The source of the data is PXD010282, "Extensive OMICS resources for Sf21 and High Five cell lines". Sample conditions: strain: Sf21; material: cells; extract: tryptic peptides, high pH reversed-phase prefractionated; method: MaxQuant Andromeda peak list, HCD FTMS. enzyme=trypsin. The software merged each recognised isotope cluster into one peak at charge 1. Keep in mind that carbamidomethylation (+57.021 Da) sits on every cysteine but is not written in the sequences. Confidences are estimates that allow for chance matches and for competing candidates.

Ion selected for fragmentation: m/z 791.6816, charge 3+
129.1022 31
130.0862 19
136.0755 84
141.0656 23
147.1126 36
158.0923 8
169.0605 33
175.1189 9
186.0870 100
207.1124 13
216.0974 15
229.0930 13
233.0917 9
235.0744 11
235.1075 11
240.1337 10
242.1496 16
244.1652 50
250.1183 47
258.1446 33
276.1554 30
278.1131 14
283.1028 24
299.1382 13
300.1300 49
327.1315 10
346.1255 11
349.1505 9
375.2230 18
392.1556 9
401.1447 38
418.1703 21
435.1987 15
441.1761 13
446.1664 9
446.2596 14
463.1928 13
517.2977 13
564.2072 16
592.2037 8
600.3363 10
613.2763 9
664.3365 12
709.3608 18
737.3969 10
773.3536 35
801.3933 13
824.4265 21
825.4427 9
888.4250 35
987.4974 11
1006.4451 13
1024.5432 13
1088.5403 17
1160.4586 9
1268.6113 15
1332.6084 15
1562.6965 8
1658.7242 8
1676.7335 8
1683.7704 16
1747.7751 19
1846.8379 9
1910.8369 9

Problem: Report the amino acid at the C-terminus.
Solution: Lysine, K.

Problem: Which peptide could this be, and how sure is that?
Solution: ANNYYANTEDETVSHM[+15.9949]AAVEK
ID confidence: confident
Alternatives: none in contention

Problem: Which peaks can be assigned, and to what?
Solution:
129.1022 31 y1-H2O+
130.0862 19 y1-NH3+
136.0755 84 Y immonium
141.0656 23 n/a
147.1126 36 y1+
158.0923 8 a2+
169.0605 33 b2-NH3+
175.1189 9 n/a
186.0870 100 b2+
207.1124 13 internal YA-CO
216.0974 15 internal NT
229.0930 13 internal NN
233.0917 9 n/a
235.0744 11 n/a
235.1075 11 internal YA
240.1337 10 n/a
242.1496 16 internal AAV
244.1652 50 n/a
250.1183 47 internal NY-CO
258.1446 33 y2-H2O+
276.1554 30 y2+
278.1131 14 internal NY
283.1028 24 b3-NH3+
299.1382 13 internal YY-CO
300.1300 49 b3+
327.1315 10 internal YY
346.1255 11 internal TED
349.1505 9 internal YAN
375.2230 18 y3+
392.1556 9 internal NNY
401.1447 38 n/a
418.1703 21 n/a
435.1987 15 a4+
441.1761 13 internal NYY
446.1664 9 b4-NH3+
446.2596 14 y4+
463.1928 13 b4+
517.2977 13 y5+
564.2072 16 n/a
592.2037 8 n/a
600.3363 10 y6-CH4SO+
613.2763 9 n/a
664.3365 12 y6+
709.3608 18 n/a
737.3969 10 y7-CH4SO+
773.3536 35 n/a
801.3933 13 y7+
824.4265 21 y8-CH4SO+
825.4427 9 n/a
888.4250 35 y8+
987.4974 11 y9+
1006.4451 13 n/a
1024.5432 13 y10-CH4SO+
1088.5403 17 y10+
1160.4586 9 n/a
1268.6113 15 y12-CH4SO+
1332.6084 15 y12+
1562.6965 8 y14+
1658.7242 8 y15-H2O+
1676.7335 8 y15+
1683.7704 16 y16-CH4SO+
1747.7751 19 y16+
1846.8379 9 y17-CH4SO+
1910.8369 9 y17+

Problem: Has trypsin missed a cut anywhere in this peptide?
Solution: None were missed.

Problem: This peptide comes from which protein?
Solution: DnaJ homolog subfamily C member 2 (SFRICE003487.2, A0A2H1VI51, Spodoptera frugiperda), residues 349 to 369 (other genes whose proteins hold it: 1).

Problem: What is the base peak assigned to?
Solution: What appears at m/z 186.0870 is b2+, namely the first 2 residues (AN), charge 1+.

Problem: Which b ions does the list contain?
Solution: b2, b3 and b4.